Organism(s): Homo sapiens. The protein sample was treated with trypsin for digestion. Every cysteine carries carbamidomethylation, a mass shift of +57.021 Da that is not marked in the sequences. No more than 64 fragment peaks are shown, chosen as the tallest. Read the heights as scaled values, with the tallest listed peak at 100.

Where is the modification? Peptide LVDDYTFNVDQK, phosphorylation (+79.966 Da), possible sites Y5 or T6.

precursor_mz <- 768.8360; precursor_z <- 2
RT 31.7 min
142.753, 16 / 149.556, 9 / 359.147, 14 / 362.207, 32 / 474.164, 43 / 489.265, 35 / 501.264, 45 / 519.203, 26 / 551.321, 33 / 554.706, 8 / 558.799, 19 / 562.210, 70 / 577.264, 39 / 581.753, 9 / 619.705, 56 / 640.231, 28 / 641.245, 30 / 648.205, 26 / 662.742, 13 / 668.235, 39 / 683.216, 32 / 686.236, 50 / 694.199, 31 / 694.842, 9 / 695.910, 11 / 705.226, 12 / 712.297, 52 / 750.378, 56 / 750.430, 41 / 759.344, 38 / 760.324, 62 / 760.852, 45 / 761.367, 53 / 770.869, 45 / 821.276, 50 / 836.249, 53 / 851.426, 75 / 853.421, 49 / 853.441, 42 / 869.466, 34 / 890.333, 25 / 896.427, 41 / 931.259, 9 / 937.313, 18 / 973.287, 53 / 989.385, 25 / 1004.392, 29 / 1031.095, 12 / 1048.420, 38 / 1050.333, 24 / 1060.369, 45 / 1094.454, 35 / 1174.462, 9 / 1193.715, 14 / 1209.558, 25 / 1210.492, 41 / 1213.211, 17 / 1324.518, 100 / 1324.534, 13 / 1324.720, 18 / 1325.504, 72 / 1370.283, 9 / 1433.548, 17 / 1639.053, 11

With the modification at Y5, the peptide reads LVDDY(+79.97)TFNVDQK. b5 at 686.236 and y7 at 851.426 can be matched with the modification on Y5, but not with it on T6.

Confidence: confident
Assignments:
489.265 → y4
668.235 → b5-H2O
686.236 → b5
712.297 → y11++
750.378 → y6
760.324 → p-NH3++
851.426 → y7
1048.420 → b8
1094.454 → y8
1324.518 → y10